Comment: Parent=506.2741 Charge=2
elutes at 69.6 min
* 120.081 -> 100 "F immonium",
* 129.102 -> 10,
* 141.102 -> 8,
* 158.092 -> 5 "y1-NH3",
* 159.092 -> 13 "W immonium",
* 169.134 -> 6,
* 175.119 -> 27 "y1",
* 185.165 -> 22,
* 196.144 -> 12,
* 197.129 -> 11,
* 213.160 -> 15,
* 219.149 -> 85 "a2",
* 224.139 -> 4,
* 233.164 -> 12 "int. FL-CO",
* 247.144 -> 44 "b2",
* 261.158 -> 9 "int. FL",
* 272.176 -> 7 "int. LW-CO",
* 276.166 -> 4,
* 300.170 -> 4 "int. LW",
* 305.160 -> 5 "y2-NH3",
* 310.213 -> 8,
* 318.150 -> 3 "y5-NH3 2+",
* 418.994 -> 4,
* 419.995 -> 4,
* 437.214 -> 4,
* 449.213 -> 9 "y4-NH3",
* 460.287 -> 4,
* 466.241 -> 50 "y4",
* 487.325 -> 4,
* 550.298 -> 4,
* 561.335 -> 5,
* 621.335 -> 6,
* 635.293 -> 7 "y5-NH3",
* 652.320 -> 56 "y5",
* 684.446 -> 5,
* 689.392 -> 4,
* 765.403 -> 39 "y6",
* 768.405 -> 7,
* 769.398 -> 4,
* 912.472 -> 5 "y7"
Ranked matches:
1. VFLWGSFR (prob. 99%)
Elemental formula: C51H70N12O10
Calculated monoisotopic mass: 1010.5338 Da
Share of listed intensity explained: 75%
Bonds covered: 5 of 7
Protein: Regulator of chromosome condensation (RCC1, P18754)
Species: Homo sapiens
Order not fixed by the main ion series: G5-F7

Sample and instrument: The sample comes from Homo sapiens. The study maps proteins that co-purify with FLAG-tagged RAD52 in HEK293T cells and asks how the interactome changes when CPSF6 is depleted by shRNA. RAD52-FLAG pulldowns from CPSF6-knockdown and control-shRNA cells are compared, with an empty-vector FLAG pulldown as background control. Experimental condition: strain: HEK293T; material: cells; genotype: control shRNA; treatment: RAD52-FLAG bait; extract: anti-FLAG immunoprecipitation. Protease used: trypsin. Which instrument and fragmentation? Q Exactive and HCD.